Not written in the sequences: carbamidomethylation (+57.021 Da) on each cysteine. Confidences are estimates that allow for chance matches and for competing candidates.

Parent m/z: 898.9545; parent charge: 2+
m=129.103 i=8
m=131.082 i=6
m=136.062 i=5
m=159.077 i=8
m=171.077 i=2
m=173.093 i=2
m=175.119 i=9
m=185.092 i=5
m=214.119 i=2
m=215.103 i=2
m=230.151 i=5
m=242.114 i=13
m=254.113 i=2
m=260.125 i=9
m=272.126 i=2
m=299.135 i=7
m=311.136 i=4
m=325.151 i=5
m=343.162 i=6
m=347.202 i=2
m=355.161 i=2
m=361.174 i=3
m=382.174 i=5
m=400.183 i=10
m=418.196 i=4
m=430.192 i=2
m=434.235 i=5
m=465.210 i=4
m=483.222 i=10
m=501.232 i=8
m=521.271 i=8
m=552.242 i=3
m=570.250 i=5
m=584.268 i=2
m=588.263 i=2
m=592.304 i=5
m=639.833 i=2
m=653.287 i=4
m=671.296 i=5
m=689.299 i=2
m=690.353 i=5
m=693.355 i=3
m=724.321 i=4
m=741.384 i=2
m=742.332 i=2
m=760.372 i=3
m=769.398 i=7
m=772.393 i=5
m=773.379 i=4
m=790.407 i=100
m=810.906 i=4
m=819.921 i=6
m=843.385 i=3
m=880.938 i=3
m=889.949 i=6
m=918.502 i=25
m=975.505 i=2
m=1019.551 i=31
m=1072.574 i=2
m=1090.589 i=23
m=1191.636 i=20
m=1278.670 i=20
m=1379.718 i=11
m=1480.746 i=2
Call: SATGTTSTATKPTASSATR - 99%
Modified residues: none; Chemical formula: C71H125N23O31; Mass error: +1.8 ppm; Share of listed intensity explained: 76%; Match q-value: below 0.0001; Source protein: ELK domain-containing protein (NCU04826, Q7S6K9); Protein positions: 117-135; Precursor neutral mass: 1795.894 Da; Residues the ladder does not order: S1-A2, G4-T5, A17-T18
Peaks accounted for:
131.082,a2
159.077,b2
173.093,internal-AT
175.119,y1
230.151,internal-TK
242.114,b3-H2O
260.125,b3
299.135,b4-H2O
347.202,y3
361.174,internal-TGTT
400.183,b5-H2O
418.196,b5
434.235,y4
501.232,b6-H2O
521.271,y5
588.263,b7-H2O
592.304,y6
639.833,y13++
693.355,y7
769.398,y16++
772.393,y8-H2O
773.379,y8-NH3
790.407,y8
819.921,y17++
889.949,precursor-H2O++
918.502,y9
1019.551,y10
1072.574,y11-H2O
1090.589,y11
1191.636,y12
1278.670,y13
1379.718,y14

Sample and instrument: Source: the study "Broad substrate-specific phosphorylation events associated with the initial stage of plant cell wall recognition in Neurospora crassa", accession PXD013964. The sample is from Neurospora crassa. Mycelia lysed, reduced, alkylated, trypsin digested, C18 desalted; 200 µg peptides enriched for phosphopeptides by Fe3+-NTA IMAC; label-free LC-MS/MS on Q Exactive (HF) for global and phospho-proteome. Experimental condition: strain: FGSC 2489; genotype: wild type; medium: Vogel's salts, pre-grown on 2% sucrose; treatment: cellobiose; dose: 0.5%; time: 2 minute. The digestion used trypsin.